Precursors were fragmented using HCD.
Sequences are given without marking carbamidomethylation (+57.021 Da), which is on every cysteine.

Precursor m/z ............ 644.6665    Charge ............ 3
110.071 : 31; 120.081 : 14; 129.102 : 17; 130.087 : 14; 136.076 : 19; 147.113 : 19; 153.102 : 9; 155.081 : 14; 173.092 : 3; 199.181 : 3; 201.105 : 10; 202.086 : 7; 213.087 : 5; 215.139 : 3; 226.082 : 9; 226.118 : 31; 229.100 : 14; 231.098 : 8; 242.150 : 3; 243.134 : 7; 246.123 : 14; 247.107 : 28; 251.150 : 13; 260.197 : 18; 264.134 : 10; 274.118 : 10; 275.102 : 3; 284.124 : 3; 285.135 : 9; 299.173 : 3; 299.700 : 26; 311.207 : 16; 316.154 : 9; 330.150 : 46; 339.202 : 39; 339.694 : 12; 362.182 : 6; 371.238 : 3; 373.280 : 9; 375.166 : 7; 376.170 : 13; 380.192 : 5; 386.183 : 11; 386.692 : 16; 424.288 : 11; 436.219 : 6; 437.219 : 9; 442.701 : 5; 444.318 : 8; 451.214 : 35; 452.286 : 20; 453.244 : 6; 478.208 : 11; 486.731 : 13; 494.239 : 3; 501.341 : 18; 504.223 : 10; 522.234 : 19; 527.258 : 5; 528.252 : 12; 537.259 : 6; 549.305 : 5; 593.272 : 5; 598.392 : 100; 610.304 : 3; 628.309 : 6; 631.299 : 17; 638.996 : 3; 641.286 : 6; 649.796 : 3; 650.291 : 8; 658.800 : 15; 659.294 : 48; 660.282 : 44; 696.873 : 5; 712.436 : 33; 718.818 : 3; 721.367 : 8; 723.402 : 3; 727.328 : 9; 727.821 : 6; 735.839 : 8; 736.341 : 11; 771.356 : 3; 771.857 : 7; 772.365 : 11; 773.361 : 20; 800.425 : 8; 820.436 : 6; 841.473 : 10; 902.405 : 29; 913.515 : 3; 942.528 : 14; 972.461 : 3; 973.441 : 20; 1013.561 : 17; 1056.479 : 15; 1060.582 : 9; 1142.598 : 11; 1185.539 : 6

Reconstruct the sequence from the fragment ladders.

Precursor at m/z 644.6665 and 3+, hence neutral mass 1930.978 Da.

y ions read from the C-terminal end; the starting point is water plus a proton (19.018):
y1 147.113: +128.095 = K
y2 260.197: +113.084 = L/I
y3 373.280: +113.083 = L/I
y4 444.318: +71.038 = A
y5 501.341: +57.023 = G
y6 598.392: +97.051 = P
y7 712.436: +114.044 = N
y8 841.473: +129.037 = E
y9 942.528: +101.055 = T
y10 1013.561: +71.033 = A
y11 1142.598: +129.037 = E
Interval from the last y ion to the full peptide (MH+): 789.39 = a stretch that the mass alone does not identify

These singly charged ions give only part of the sequence: {789.39}EATENPGALLK. Read L as L or I.

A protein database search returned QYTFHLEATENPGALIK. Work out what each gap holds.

789.39 Da is QYTFHL, whose residues add up to 789.381.
Peptide mass: 1930.979 Da (calculated).

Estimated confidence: almost certain, 99%
Annotated peaks: y1 +K at 147.113, y2 +I at 260.197, y3 +L at 373.280, y4 +A at 444.318, y5 +G at 501.341, y6 +P at 598.392, y6(2+) at 299.700, y7 +N at 712.436, y8 +E at 841.473, y9 +T at 942.528, y10 +A at 1013.561, y11 +E at 1142.598, y13(2+) +HL at 696.873, y1-H2O at 129.102, y1-NH3 at 130.087, b2-H2O at 274.118, b2-NH3 at 275.102, b3-H2O at 375.166, b4-H2O at 522.234, b5-H2O at 659.294, b5-NH3 at 660.282, b5-H2O(2+) at 330.150, b6-NH3 at 773.361, b6-H2O(2+) at 386.692, b7-NH3 at 902.405, b7-H2O(2+) at 451.214, b8-H2O at 972.461, b8-NH3 at 973.441, b8-H2O(2+) at 486.731, b9-H2O(2+) at 537.259, b11-H2O(2+) at 658.800, b13-H2O(2+) at 735.839, b14-H2O(2+) at 771.356, a2 at 264.134, p-NH3(3+) at 638.996, PG internal at 155.081, AT internal at 173.092, TE-H2O internal at 213.087, LE-CO internal at 215.139, PGA internal at 226.118, TE internal at 231.098, GAL internal at 242.150, LE internal at 243.134, HL internal at 251.150, FH internal at 285.135, PGAL internal at 339.202, HLE-H2O internal at 362.182, HLE internal at 380.192, TFH internal at 386.183, PGALI internal at 452.286, FHLE internal at 527.258, imm. H at 110.071, imm. F at 120.081, imm. Y at 136.076, b13-H2O(2+) isotope at 736.341